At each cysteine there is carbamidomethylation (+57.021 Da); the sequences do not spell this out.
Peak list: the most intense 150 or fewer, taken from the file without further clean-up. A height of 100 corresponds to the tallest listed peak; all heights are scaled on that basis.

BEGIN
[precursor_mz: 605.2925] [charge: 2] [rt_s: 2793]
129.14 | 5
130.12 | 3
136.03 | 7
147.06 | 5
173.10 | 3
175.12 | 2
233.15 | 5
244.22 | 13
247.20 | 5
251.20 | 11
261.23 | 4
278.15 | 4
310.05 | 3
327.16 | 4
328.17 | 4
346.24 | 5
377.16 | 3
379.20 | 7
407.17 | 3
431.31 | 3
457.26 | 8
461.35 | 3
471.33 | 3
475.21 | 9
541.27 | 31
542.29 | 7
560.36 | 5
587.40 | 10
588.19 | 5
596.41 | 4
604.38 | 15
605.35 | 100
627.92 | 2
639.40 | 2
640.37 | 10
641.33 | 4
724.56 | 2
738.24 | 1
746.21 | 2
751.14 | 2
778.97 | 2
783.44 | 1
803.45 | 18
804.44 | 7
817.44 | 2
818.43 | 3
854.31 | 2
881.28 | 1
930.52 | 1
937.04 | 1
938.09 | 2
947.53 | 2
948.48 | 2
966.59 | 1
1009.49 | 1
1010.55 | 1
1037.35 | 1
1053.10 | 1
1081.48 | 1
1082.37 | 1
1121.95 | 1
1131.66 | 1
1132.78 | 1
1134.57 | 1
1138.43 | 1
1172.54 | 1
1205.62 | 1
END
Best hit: AGN(deam)YYVPAEPK
Assignment confidence: 0.98
Lower-ranked matches: none close
Calculated monoisotopic mass: 1208.5714 Da
Matched intensity: 31%
Bond coverage: 7 of 10
Protein: Large ribosomal subunit protein uL30 (rpl7, Q6Q417)
Neutral mass: 1208.570 Da
Order not shown by the fragments: A1-G2, P7-E9
Annotation:
y(1): 147.06
y(2): 244.22
y(5): 541.27
y(6): 640.37
y(7): 803.45
y(8): 966.59
y(9): 1081.48
b(4): 407.17
a(4): 379.20
y(8)-H2O^2 or y(8)-NH3^2: 475.21
parent-H2O^2: 596.41
imm(Y): 136.03
y(7) isotope: 804.44

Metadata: The sample was sourced from Danio rerio. Experimental condition: material: extracellular vesicles. Proteins were subjected to digestion with trypsin. Run on LTQ Orbitrap, fragmented with HCD. The fragment scans are low resolution (about ±0.5 m/z).